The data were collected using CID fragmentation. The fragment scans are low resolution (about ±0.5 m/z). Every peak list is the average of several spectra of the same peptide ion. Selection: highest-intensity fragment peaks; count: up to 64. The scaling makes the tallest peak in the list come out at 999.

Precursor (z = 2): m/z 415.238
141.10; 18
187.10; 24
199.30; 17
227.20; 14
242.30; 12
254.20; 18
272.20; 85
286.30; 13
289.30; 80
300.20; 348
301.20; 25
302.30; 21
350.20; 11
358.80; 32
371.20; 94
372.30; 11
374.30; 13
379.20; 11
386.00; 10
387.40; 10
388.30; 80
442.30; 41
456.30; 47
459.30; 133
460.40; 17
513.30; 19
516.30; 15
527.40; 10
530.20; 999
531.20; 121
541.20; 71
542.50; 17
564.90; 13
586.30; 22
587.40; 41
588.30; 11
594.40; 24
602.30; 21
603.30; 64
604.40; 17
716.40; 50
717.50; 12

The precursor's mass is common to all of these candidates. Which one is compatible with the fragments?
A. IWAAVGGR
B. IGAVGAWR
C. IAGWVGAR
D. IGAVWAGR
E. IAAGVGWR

The answer is A, IWAAVGGR. Matches among the b and y ions: 10 for A, 4 for B, 5 for C, 5 for D and 2 for E.

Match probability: 99%
Annotation: 289.30: y3 | 388.30: y4 | 459.30: y5 | 530.20: y6 | 716.40: y7 | 358.80: y7(2+) | 300.20: b2 | 371.20: b3 | 541.20: b5 | 272.20: a2 or y3-17 | 372.30: b3 13C | 460.40: y5 13C | 531.20: y6 13C | 717.50: y7 13C